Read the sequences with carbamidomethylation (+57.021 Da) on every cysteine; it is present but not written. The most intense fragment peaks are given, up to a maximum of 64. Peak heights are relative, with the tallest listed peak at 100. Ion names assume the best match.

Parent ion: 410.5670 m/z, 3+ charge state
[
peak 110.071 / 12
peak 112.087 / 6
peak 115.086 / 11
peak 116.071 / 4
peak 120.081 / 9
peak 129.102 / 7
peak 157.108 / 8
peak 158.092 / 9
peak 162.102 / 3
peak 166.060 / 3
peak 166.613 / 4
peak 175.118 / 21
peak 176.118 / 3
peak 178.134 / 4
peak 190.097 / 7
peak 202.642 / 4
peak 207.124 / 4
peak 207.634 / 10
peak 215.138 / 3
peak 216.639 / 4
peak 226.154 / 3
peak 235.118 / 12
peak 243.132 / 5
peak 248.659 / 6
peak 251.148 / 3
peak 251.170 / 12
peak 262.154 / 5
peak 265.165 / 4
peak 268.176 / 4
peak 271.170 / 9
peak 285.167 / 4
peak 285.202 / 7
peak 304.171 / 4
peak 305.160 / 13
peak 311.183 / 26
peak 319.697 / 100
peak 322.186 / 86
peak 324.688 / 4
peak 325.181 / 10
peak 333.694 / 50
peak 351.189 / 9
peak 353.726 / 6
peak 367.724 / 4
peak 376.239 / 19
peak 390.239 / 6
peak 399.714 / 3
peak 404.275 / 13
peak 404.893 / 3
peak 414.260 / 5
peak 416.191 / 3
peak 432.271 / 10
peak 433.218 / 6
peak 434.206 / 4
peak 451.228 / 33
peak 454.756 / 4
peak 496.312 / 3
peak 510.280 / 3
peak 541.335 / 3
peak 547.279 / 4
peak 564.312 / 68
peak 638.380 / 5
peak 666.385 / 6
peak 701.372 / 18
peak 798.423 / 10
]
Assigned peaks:
110.07: immonium H
112.09: immonium R-NH3
120.08: immonium F
157.11: y1-H2O
158.09: y1-NH3
175.12: y1
207.12: int. PH-CO
207.63: b3-H2O²⁺
215.14: int. LE-CO
216.64: b3²⁺
235.12: int. PH
243.13: int. LE
251.15: int. HL
265.17: b4²⁺
268.18: b2-NH3
285.20: b2
305.16: y2-NH3
322.19: y2
324.69: b5-H2O²⁺
325.18: b5-NH3²⁺
333.69: b5²⁺
351.19: y5²⁺
390.24: b6²⁺
399.71: y6²⁺
404.28: a3
404.89: precursor-NH3³⁺
414.26: b3-H2O
432.27: b3
433.22: y3-H2O
434.21: y3-NH3
451.23: y3
454.76: b7²⁺
510.28: int. KFPH
564.31: y4
666.39: b5
701.37: y5
798.42: y6
Proposed sequence: RKFPHLEFR, near certain, 99%
Calculated monoisotopic mass: 1228.6829 Da
Intensity explained: 65%
Bonds covered: 7 of 8
Organism: Homo sapiens
Neutral mass: 1228.679 Da

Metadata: Taxon: Homo sapiens. Fragmented using HCD.